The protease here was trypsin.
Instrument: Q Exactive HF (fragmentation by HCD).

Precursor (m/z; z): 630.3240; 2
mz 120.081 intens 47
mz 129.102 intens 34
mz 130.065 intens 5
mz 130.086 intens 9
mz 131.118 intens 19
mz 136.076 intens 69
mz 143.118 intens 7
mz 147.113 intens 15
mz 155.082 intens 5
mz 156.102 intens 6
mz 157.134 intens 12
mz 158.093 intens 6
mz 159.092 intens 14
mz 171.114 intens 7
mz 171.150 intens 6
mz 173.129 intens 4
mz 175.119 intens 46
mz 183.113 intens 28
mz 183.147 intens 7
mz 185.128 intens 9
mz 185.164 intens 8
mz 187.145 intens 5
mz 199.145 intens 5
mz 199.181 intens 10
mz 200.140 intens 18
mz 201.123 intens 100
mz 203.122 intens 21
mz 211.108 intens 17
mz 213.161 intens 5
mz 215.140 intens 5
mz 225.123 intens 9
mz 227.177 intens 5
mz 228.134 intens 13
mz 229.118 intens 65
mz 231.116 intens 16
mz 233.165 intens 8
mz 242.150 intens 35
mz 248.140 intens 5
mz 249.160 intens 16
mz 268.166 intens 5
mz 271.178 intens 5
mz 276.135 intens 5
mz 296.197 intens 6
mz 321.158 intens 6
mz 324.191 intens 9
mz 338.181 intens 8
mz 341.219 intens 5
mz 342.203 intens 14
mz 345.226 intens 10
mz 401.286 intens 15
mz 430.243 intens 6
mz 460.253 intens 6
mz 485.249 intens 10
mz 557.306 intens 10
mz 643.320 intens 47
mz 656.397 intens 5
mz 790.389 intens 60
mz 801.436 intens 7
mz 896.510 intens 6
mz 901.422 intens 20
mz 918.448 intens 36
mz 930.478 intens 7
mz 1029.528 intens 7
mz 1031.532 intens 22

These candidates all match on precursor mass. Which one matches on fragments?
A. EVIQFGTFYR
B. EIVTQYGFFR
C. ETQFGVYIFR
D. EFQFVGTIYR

The answer is EVIQFGTFYR, option A. Matches (b and y ions) = 9 for A, 3 for B, 1 for C and 2 for D.

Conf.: 0.99
Fragment annotation: 201.12 a2, 136.08 immonium Y, 229.12 b2, 790.39 y6, 643.32 y5, 120.08 immonium F, 175.12 y1, 918.45 y7, 242.15 internal-IQ, 1031.53 y8, 901.42 y7-NH3, 211.11 b2-H2O, 342.20 b3, 485.25 y3, 324.19 b3-H2O, 185.16 internal-VI-CO, 338.18 y2, 321.16 y2-NH3, 158.09 y1-NH3, 276.14 internal-QF, 213.16 internal-VI, 341.22 internal-VIQ, 248.14 internal-QF-CO